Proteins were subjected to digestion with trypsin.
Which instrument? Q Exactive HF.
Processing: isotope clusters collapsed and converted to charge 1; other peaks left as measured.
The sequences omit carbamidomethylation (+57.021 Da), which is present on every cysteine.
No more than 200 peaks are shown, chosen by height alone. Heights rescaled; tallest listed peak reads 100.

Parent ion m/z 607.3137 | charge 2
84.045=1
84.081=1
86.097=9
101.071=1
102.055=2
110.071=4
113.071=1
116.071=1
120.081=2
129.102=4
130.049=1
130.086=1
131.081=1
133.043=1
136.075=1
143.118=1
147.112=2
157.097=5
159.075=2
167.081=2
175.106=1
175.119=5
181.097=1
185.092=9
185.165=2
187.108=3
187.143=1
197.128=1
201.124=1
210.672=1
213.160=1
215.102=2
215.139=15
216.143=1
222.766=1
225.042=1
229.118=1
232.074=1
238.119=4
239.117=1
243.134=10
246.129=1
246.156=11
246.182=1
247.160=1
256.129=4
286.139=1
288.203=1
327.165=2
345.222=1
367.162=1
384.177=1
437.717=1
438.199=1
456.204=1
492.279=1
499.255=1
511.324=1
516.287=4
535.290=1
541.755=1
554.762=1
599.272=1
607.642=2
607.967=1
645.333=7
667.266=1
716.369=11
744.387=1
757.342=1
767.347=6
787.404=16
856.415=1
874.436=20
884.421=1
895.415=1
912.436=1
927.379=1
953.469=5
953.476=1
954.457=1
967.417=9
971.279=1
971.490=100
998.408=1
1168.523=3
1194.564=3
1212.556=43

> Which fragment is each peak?
  175.12 y1
  288.20 y2
  516.29 y4
  645.33 y5
  716.37 y6
  787.40 y7
  874.44 y8
  437.72 y8 2+
  971.49 y9
  243.13 b2
  953.48 y9-H2O
  954.46 y9-NH3
  215.14 a2
  131.08 SA-CO internal
  157.10 PS-CO internal
  159.08 SA internal
  167.08 PS-H2O internal
  185.09 PS internal
  238.12 PSA-H2O internal
  256.13 PSA internal
  327.17 PSAA internal
  84.05 E-H2O immonium
  86.10 L/I immonium
  102.06 E immonium
  216.14 a2 iso1

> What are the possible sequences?
LEPSAAENNLR
Conf.: 0.99

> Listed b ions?
b2.